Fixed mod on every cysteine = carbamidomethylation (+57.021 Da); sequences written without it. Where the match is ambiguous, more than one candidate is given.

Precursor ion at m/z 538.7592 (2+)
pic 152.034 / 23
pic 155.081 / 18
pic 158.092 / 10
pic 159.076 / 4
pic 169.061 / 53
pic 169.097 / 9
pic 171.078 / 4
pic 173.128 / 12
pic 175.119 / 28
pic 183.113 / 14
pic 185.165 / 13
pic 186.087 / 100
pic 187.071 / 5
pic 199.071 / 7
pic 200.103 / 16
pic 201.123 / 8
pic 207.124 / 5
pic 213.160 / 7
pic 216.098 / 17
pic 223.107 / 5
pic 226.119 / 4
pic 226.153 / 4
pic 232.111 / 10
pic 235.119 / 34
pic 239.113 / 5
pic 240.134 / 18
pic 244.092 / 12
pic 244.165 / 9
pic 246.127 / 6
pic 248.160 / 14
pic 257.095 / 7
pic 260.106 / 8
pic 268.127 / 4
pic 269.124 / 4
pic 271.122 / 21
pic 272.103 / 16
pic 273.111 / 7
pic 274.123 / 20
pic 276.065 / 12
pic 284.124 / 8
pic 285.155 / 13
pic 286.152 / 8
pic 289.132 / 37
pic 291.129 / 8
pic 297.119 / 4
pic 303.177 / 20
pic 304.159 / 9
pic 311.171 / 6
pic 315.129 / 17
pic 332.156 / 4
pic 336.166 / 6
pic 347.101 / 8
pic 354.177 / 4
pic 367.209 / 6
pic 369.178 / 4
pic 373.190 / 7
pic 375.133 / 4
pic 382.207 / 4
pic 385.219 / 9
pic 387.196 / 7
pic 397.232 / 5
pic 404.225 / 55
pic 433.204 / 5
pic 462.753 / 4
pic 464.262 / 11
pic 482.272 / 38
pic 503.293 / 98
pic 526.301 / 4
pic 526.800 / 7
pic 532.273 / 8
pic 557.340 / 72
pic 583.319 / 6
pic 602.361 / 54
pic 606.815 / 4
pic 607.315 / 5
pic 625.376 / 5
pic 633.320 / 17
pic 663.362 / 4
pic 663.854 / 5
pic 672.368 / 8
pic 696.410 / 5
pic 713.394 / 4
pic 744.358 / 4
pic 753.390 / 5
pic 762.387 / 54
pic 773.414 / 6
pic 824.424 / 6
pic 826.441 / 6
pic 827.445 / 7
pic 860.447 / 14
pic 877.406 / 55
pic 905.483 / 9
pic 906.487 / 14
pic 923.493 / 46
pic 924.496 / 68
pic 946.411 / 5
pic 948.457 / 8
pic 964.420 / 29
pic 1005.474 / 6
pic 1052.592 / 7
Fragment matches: y1 at 175.119 | y3 at 303.177 | y4 at 404.225 | y5 at 503.293 | y6 at 602.361 | y7 at 762.387 | y9 at 948.457 | y10 at 1005.474 | b3 at 200.103 | b4 at 315.129 | y1-NH3 at 158.092 | y3-NH3 at 286.152 | y4-NH3 at 387.196 | y7-NH3 2+ at 373.190 | b4-H2O at 297.119 | int. GAD at 244.092 | int. ADC at 347.101 | int. DCV at 375.133
Candidates, best first: {"AGADCVVTGAR": "confident, 99%"}
Mods: only the fixed ones
Molecular formula: C42H73N15O16S
Theoretical neutral mass: 1075.5080 Da
Error: -3.9 ppm
Matched intensity: 27%
Bonds covered: 9 of 10
Taxon: Ruegeria pomeroyi
Observed mass: 1075.504 Da
Order taken from the database: G9-A10

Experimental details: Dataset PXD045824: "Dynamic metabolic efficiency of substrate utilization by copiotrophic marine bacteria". Organisms in this study: Alteromonas macleodii and Ruegeria pomeroyi DSS-3. Sample conditions: strain: DSS-3; material: cells; medium: acetate. The protease here was trypsin. Instrument = Orbitrap Fusion.